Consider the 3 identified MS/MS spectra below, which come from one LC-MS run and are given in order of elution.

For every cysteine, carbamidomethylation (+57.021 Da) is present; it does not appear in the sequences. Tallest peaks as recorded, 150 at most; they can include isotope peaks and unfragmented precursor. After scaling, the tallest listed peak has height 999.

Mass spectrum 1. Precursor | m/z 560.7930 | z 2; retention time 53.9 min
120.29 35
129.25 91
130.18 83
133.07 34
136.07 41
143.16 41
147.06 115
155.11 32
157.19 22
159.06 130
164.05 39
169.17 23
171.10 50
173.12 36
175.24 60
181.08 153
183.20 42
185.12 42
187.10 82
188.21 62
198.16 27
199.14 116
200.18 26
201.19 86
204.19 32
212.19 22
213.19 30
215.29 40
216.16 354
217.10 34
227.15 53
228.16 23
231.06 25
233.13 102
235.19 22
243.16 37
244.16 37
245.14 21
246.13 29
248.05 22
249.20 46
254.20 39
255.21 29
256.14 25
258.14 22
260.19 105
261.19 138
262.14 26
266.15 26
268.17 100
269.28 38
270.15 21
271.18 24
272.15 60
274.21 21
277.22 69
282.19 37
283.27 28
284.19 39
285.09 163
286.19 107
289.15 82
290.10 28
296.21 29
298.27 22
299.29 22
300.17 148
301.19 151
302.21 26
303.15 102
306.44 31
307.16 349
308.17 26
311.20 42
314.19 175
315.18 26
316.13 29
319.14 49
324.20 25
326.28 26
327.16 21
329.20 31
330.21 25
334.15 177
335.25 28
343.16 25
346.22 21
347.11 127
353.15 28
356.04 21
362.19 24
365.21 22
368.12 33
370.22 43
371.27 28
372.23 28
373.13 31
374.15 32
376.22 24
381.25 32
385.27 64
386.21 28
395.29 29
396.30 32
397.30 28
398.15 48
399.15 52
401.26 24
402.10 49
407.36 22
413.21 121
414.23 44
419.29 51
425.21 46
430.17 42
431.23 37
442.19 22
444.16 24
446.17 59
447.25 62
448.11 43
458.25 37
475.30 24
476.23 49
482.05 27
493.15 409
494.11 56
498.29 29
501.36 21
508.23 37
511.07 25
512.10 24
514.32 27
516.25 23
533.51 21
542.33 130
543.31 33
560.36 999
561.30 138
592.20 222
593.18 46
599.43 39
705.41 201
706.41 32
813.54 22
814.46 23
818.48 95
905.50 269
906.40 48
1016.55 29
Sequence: SQSLLVWCK
Match confidence: secure, 99%
Species: Homo sapiens
Fragment matches:
y3 493.15
b2 216.16
y2 307.16
y7 905.50
y4 592.20
y5 705.41
b3-H2O 285.09
imm. W 159.06
b2-NH3 199.14
y1 147.06
b3 303.15
y6 818.48
y2-H2O 289.15
y3 isotope 494.11
b4-NH3 399.15
y3-NH3 476.23
b4-H2O 398.15
y7 isotope 906.40
y4 isotope 593.18
y5 isotope 706.41
y8-NH3 1016.55
b2-H2O 198.16
b7 814.46
a5 501.36

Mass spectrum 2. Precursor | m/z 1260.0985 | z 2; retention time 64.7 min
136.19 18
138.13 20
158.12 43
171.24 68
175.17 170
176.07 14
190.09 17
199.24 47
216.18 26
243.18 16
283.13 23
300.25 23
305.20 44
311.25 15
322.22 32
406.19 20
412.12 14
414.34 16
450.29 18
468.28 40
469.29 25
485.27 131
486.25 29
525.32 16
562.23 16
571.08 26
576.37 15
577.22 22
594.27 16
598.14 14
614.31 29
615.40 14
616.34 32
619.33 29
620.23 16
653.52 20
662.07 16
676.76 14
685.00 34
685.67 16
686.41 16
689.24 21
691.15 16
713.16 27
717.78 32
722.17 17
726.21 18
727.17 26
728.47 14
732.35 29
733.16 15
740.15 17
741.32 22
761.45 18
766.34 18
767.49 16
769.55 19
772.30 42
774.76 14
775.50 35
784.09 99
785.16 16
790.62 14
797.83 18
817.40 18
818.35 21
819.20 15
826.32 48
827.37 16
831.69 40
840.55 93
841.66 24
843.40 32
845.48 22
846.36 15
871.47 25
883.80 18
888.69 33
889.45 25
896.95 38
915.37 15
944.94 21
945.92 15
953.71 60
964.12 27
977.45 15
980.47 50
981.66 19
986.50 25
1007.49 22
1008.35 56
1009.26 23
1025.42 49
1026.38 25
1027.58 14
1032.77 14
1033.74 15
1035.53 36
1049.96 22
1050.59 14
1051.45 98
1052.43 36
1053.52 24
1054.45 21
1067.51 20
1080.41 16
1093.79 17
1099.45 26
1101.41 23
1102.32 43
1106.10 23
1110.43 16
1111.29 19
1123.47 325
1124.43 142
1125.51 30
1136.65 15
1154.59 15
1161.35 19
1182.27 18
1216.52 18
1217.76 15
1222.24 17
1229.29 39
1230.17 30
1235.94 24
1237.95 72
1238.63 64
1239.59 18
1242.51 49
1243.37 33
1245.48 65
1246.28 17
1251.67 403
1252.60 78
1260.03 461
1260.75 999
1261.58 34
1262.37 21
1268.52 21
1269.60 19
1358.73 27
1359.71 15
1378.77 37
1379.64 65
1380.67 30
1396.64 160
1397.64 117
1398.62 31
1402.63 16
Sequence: VVTNYNSAHDQNSNLLIEYFR and a sodium ion in place of a proton (+21.982 Da), position not fixed by the fragments
Match confidence: probable, 90%
Species: Homo sapiens
Fragment matches:
b10 1123.47
y1 175.17
y11 1396.64
b10 isotope 1124.43
y3 485.27
y11 isotope 1397.64
b14++ 784.09
y6 840.55
a2 171.24
y7 953.71
b2 199.24
y2-NH3 305.20
y1-NH3 158.12
y3-NH3 468.28
b16++ 896.95
y11-H2O 1378.77
y2 322.22
y4 614.31
y3 isotope 486.25
b9 986.50
y6 isotope 841.66
b3 300.25
b5 577.22
y8 1067.51
b7-NH3 761.45
imm. Y 136.19
b4 414.34
y9 1154.59
y9-H2O 1136.65
y4 isotope 615.40

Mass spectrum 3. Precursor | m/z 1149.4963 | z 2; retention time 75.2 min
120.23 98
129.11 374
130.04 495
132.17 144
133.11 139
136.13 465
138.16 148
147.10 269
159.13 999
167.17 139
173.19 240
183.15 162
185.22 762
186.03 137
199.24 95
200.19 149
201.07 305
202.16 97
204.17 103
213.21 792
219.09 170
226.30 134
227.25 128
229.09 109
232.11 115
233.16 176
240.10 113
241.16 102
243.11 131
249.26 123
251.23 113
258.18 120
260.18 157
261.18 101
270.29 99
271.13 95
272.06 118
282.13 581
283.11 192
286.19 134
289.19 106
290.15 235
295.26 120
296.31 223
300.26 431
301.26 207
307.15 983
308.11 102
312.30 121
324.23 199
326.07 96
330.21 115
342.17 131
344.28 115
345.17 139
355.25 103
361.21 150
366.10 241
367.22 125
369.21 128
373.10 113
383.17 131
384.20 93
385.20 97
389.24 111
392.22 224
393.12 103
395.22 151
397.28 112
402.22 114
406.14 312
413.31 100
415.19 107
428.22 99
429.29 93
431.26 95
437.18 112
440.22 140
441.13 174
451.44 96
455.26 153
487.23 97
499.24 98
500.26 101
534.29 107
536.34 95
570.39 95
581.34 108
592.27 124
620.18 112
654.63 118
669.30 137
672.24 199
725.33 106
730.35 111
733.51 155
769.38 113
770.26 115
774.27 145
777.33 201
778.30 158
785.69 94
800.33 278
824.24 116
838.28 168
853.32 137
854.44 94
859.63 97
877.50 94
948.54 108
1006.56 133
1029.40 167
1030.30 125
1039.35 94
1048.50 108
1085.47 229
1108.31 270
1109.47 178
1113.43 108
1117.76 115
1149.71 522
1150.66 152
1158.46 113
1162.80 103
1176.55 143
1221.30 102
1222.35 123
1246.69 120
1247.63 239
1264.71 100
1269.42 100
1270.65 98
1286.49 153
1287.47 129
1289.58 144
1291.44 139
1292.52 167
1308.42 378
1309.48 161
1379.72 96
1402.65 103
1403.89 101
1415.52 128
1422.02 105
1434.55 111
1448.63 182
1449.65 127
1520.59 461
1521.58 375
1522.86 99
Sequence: VISICYFEQENDWWVCK + a sodium ion in place of a proton (+21.982 Da) (site open)
Match confidence: probable, 90%
Species: Homo sapiens
Fragment matches:
imm. W 159.13
y2 307.15
b2 213.21
a2 185.22
b3-H2O 282.13
y1-NH3 130.04
imm. Y 136.13
b12 1520.59
b3 300.26
b12 isotope 1521.58
y1-H2O 129.11
y3 406.14
y1 147.10
y7 1029.40
y9 1286.49
b4-H2O 395.22
y9 isotope 1287.47
y10 1415.52
y7 isotope 1030.30
y4 592.27
a3 272.06
y8 1158.46
b4 413.31
imm. F 120.23
a4 385.20

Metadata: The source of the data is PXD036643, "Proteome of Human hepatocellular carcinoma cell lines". The biological source of the sample is Homo sapiens. The sample: run type: fraction series; strain: HCCLM3; material: cultured cells; health: hepatocellular carcinoma; medium: DMEM with 10% fetal bovine serum; extract: whole-cell lysate tryptic peptides, high-pH reversed-phase fractionated; fraction: 6. Protease for the digest: trypsin. Mass spectrometer: Q Exactive HF. Fragmentation method: HCD. Fragment tolerance: 0.5 m/z.